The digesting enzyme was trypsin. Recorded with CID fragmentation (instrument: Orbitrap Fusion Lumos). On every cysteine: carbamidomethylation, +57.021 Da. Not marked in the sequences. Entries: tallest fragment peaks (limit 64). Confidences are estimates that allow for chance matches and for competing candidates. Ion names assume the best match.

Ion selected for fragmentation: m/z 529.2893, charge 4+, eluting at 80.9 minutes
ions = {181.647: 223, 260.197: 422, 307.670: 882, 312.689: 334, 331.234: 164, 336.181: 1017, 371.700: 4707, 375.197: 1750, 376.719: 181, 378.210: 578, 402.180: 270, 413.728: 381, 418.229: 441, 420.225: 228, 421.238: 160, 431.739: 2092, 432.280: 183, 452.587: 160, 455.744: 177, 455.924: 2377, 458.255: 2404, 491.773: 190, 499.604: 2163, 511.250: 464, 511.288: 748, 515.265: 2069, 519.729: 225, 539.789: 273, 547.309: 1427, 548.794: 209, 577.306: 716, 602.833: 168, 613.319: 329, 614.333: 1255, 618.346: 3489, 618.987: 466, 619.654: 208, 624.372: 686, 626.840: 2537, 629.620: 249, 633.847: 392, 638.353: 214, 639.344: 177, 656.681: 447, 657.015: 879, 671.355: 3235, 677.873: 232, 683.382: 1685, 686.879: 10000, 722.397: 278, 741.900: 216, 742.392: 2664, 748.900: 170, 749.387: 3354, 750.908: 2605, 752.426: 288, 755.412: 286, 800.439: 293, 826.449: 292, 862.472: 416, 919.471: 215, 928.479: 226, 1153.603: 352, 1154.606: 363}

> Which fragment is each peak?
260.197 (y2), 331.234 (y3), 432.280 (y4), 547.309 (y5), 618.346 (y6), 749.387 (y7), 375.197 (y7++), 862.472 (y8), 431.739 (y8++), 602.833 (y12++), 638.353 (y13++), 686.879 (y14++), 722.397 (y15++), 750.908 (y16++), 800.439 (y17++), 402.180 (b4), 515.265 (b5), 614.333 (b6), 671.355 (b7), 742.392 (b8), 1153.603 (b13), 677.873 (y14-H2O++), 741.900 (y16-H2O++), 511.288 (internal PASVGV), 1154.606 (b13 iso1)

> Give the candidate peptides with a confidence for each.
{"ACGIIVGAPASVGVLMADTALK": "high, 99%"}

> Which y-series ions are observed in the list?
y2, y3, y4, y5, y6, y7, y8, y12, y13, y14, y15, y16 and y17.

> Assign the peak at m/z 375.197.
m/z 375.197, ion y7++, the last 7 residues (MADTALK), charge 2+.